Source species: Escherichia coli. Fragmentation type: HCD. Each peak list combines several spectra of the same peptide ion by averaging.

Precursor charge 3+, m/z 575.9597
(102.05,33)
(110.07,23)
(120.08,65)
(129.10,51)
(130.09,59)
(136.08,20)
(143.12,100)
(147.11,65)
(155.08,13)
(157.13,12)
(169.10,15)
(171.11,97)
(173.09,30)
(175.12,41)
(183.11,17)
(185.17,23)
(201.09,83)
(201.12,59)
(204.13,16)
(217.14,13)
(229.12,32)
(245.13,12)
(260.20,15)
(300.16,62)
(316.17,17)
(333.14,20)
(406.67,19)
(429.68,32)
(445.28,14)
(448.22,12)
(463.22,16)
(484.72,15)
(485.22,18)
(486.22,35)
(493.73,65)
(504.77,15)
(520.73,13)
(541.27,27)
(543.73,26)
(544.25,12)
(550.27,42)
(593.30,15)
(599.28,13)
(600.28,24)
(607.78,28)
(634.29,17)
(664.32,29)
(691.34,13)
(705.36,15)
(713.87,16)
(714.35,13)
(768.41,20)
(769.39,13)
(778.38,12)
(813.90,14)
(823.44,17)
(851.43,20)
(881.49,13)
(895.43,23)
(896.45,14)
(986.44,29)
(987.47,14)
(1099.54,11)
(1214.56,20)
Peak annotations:
147.11: y1+ +K
260.20: y2+ +I
445.28: y5+ +AGG
851.43: y8+ +FC[Carbamidomethyl]V
1214.56: y11+ +D[Cation:K]IP
607.78: y11++
664.32: y12++ +I
713.87: y13++ +V
813.90: y15++ +AE
171.11: b2+ +VA
300.16: b3+ +E
778.38: b7+
129.10: y1-H2O+
130.09: y1-NH3+
599.28: y11-NH3++
705.36: y13-NH3++
769.39: y14-H2O++
143.12: a2+
102.05: imm. E
120.08: imm. F
Candidates: {"VAEVIDIPFC[Carbamidomethyl]VAGGIK, carrying a potassium ion in place of a proton (+37.956 Da) at an undetermined site": "99%"}